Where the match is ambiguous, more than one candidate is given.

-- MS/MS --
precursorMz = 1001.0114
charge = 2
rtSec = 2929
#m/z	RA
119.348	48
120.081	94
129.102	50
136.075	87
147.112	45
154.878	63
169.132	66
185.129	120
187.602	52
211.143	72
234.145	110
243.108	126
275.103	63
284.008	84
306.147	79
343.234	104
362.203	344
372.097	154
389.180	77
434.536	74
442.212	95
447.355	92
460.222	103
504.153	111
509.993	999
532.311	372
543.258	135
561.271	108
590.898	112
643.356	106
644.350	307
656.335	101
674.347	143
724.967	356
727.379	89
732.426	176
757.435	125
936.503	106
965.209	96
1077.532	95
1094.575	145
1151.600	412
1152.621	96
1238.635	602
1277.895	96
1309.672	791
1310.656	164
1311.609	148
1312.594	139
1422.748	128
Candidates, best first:
1. TFGTATLASGGTGFSLGIGASK: 90%
Modifications: none
Theoretical neutral mass: 2000.0215 Da
Bonds covered: 12 of 21
Protein match: Nuclear pore glycoprotein p62 (NUP62, P37198)
Location: 75-96
Measured neutral mass: 2000.008 Da
Residues whose order the peaks leave open: T1-G3, T4-T6, G11-T12, G13-F14, S15-L16, G17-I18, G19-A20
Peak labels:
y1	147.112
y2	234.145
y4	362.203
y6	532.311
y8	732.426
y10	936.503
y12	1094.575
y13	1151.600
y14	1238.635
y15	1309.672
y16	1422.748
b3	306.147
y1-H2O	129.102
b4-H2O	389.180
b5-H2O	460.222
b6-H2O	561.271
b7-H2O	674.347
internal-LA	185.129
Imm-F	120.081

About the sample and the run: Sample source (organism): Homo sapiens. Precursors were fragmented using HCD.